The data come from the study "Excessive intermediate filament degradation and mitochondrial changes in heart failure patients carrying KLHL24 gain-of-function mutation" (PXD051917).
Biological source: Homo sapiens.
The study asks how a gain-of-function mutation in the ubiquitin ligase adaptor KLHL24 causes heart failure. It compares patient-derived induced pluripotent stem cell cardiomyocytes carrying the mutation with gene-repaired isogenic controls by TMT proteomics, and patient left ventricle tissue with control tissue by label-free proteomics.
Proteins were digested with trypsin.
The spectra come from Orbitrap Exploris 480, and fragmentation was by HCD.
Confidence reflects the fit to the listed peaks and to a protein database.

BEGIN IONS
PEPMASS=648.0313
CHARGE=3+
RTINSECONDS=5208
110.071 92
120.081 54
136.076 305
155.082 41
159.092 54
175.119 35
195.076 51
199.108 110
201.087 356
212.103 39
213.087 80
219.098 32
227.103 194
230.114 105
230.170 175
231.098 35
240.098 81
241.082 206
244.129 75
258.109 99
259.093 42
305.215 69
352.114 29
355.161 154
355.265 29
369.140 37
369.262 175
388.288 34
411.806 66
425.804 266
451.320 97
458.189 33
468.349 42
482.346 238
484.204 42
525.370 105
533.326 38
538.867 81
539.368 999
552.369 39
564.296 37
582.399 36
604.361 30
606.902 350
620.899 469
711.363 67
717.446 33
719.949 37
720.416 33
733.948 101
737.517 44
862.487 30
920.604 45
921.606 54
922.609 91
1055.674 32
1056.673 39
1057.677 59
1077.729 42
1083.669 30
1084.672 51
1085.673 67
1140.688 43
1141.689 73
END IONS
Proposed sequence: [+304.2071]-K[+304.2071]ILNYPEQEEA
Probability: 99%
Competing matches: none close
Modified residues: a TMTpro tag on the N-terminus and a TMTpro tag on K1
Share of listed intensity explained: 62%
Cleavages seen: 7 of 10
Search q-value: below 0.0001
Organism: Homo sapiens
Neutral mass: 1941.072 Da
Order not shown by the fragments: P6-E7, Q8-E9, E10-A11
Peak labels: 219.098 y2 | 737.517 b1 | 369.262 b1(2+) | 425.804 b2(2+) | 482.346 b3(2+) | 1077.729 b4 | 539.368 b4(2+) | 620.899 b5(2+) | 733.948 b7(2+) | 201.087 y2-H2O | 458.189 y4-H2O | 199.108 internal PE-CO | 227.103 internal PE | 230.114 internal EQ-CO | 231.098 internal EE-CO | 240.098 internal EQ-H2O | 241.082 internal EE-H2O | 258.109 internal EQ | 259.093 internal EE | 355.161 internal PEQ | 484.204 internal PEQE | 136.076 immonium Y | 305.215 intact tag